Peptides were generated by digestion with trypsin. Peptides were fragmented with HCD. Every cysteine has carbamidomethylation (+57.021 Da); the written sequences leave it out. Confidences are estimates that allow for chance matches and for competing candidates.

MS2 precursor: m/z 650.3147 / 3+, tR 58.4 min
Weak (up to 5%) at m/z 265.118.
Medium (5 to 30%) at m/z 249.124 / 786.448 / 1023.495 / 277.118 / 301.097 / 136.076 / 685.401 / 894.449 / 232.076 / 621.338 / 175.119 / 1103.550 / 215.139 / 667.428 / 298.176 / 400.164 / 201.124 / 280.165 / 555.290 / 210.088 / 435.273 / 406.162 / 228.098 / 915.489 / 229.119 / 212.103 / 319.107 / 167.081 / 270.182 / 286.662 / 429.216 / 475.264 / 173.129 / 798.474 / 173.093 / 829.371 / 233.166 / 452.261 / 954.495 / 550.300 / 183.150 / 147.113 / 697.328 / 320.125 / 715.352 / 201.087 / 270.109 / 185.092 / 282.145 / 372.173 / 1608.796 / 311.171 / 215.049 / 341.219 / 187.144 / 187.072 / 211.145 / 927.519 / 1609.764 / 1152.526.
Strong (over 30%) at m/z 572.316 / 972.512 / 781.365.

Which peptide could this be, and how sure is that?
ACSVPSLMMGETLPNVSR (confidence 99%)

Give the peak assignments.
572.316: y5 | 972.512: y9 | 786.448: y7 | 301.097: b3-H2O | 685.401: y6 | 232.076: b2 | 175.119: y1 | 1103.550: y10 | 215.139: internal-TL | 298.176: internal-PSL | 400.164: b4-H2O | 201.124: internal-SL | 280.165: internal-PSL-H2O | 555.290: y5-NH3 | 915.489: y8 | 212.103: internal-PN | 319.107: b3 | 167.081: internal-PS-H2O | 286.662: y5++ | 429.216: internal-PSLM | 475.264: y4 | 173.129: internal-SL-CO | 954.495: y9-H2O | 183.150: internal-LP-CO | 697.328: b7-H2O | 715.352: b7 | 185.092: internal-PS | 311.171: internal-PNV | 187.144: internal-TL-CO | 187.072: internal-GE | 211.145: internal-LP

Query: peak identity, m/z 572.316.
It is y5 at m/z 572.316: the last 5 residues (PNVSR), charge 1+.

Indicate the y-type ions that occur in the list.
y1, y4, y5, y6, y7, y8, y9 and y10.